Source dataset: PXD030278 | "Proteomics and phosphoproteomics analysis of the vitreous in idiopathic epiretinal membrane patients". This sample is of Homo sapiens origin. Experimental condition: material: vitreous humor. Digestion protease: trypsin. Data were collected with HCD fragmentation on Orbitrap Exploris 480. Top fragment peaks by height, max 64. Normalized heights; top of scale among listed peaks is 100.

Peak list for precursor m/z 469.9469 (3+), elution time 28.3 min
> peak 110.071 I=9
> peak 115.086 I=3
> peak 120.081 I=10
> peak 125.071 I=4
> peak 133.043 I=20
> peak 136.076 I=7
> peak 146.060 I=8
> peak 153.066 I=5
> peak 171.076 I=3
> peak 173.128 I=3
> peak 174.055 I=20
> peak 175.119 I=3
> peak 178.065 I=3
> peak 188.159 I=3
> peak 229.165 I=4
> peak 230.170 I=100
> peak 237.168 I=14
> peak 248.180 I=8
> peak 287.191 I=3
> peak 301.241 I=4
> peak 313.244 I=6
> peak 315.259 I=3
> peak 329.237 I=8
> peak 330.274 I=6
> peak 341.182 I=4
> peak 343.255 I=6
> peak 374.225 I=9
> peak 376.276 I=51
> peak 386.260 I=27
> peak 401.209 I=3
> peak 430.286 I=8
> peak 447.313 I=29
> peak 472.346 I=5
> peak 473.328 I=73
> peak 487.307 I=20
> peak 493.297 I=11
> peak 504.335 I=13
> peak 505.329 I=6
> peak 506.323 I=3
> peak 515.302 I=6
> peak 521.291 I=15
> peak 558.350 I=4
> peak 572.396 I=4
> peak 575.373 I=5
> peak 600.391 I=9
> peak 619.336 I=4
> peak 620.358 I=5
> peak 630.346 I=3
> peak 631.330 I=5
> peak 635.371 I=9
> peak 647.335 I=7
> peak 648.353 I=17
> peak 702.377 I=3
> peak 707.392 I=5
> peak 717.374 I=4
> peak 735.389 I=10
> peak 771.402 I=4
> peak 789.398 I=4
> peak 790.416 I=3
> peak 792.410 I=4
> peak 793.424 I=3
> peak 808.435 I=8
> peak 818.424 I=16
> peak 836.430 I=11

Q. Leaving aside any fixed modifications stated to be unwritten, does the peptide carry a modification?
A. Yes: a TMT 6/10/11-plex tag on the N-terminus, dioxidation on W3 and a TMT 6/10/11-plex tag on K8.

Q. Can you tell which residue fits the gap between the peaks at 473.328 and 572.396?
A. It works out to 99.068, which fits valine (V) (residue mass 99.068).

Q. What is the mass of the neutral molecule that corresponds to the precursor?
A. It is 1406.819 Da, since (m/z − 1.00728) × 3 gives that value.

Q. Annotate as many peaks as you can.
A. y1 376.276 | y2 473.328 | y2^2 237.168 | y3 572.396 | b1 329.237 | b2 430.286 | b3 648.353 | b4 735.389 | b5 836.430 | b3-18 630.346 | b4-18 717.374 | b5-18 818.424 | a1 301.241 | a3 620.358 | a4 707.392 | a5 808.435 | whole tag 230.170

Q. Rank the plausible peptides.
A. [+229.1629]-VTW[+31.9898]STVPK[+229.1629], probability 0.90